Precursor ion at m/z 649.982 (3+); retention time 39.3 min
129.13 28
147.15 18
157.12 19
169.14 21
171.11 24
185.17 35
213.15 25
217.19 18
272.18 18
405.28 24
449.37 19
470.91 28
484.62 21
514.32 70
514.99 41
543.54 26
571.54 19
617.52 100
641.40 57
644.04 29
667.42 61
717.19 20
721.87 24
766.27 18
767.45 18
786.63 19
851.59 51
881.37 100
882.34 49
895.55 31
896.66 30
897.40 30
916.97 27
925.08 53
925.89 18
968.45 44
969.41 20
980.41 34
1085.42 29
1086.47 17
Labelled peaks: a2 or y1-18 129.13 | y1 147.15 | b2 157.12 | b11^2 449.37 | b12^2 484.62 | prec-18^3 644.04 | y6 766.27 | y7 881.37 | y7 M+1 882.34 | b11 897.40 | y19^2 925.08 | b12 968.45 | b12 M+1 969.41 | y8 980.41
Best candidate: VGGPSKEGGAGAVDEDDFIK
Conf.: 0.90
Calculated mass: 1946.9222 Da
Matched intensity: 36%
Protein match: CLIP-associating protein 2 (Clasp2, Q8BRT1)
Position in protein: 59-78
Organism: Mus musculus
Precursor neutral mass: 1946.924 Da
Residues whose order the peaks leave open: G3-G11, E15-I19

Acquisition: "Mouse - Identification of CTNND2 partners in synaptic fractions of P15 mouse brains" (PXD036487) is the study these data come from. The sample comes from Mus musculus. The sample: strain: Swiss; material: brain synaptic membrane fraction; time: postnatal day 15. The sample was digested using trypsin. MS/MS on Orbitrap Fusion, fragmentation by HCD. The fragment scans are low resolution (about ±0.5 m/z).